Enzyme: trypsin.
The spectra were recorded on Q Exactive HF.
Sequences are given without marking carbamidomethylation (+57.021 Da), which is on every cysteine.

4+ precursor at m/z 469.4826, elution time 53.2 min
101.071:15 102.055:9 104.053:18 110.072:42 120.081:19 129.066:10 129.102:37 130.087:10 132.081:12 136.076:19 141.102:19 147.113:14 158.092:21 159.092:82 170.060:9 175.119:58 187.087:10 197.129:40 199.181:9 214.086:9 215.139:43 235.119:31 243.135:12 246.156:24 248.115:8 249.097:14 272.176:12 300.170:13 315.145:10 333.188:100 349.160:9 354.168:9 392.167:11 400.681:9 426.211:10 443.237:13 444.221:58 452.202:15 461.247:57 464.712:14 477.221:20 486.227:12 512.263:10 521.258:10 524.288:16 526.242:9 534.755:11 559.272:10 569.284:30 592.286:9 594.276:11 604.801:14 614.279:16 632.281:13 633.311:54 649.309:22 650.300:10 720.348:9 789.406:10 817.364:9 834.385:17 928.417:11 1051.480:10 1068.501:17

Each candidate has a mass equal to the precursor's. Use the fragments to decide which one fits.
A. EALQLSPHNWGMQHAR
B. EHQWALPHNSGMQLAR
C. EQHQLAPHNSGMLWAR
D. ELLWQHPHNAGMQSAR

The answer is D. The b and y ion matches total 3 for A, 2 for B, 2 for C and 12 for D.

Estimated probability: 0.99
Fragment ions: 175.119 = y1, 246.156 = y2, 333.188 = y3, 461.247 = y4, 592.286 = y5, 649.309 = y6, 720.348 = y7, 834.385 = y8, 486.227 = y9(2+), 1068.501 = y10, 534.755 = y10(2+), 243.135 = b2, 158.092 = y1-NH3, 443.237 = y4-H2O, 444.221 = y4-NH3, 632.281 = y6-NH3, 817.364 = y8-NH3, 477.221 = y9-H2O(2+), 1051.480 = y10-NH3, 526.242 = y10-NH3(2+), 594.276 = y11-H2O(2+), 524.288 = b4-H2O, 789.406 = b6-H2O, 512.263 = b8-H2O(2+), 569.284 = b9-H2O(2+), 604.801 = b10-H2O(2+), 633.311 = b11-H2O(2+), 102.055 = a1, 215.139 = a2, 129.066 = int(AG), 235.119 = int(HP), 272.176 = int(LW-CO), 300.170 = int(LW), 315.145 = int(WQ), 349.160 = int(PHN), 452.202 = int(WQH), 101.071 = imm(Q), 104.053 = imm(M), 110.072 = imm(H), 159.092 = imm(W)